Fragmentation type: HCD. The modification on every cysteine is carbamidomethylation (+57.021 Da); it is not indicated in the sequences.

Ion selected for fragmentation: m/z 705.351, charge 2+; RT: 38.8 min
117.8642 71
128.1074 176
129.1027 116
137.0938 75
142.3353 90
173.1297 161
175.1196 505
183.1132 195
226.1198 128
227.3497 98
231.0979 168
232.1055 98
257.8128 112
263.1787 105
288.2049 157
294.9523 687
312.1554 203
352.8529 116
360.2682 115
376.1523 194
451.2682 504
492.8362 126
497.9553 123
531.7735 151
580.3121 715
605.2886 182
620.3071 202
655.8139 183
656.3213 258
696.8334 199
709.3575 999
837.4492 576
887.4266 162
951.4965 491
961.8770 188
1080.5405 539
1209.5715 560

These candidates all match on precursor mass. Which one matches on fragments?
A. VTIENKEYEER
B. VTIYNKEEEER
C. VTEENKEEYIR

C fits best.

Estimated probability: 0.99
Interpreted peaks:
mz,ion
173.1297,a2
175.1196,y1
183.1132,b2-H2O
231.0979,internal-TE
288.2049,y2
312.1554,b3-H2O
451.2682,y3
531.7735,y8-H2O^2+
580.3121,y4
605.2886,y9^2+
655.8139,y10^2+
656.3213,y10^2+ isotope
696.8334,prec-NH3^2+
709.3575,y5
837.4492,y6
951.4965,y7
1080.5405,y8
1209.5715,y9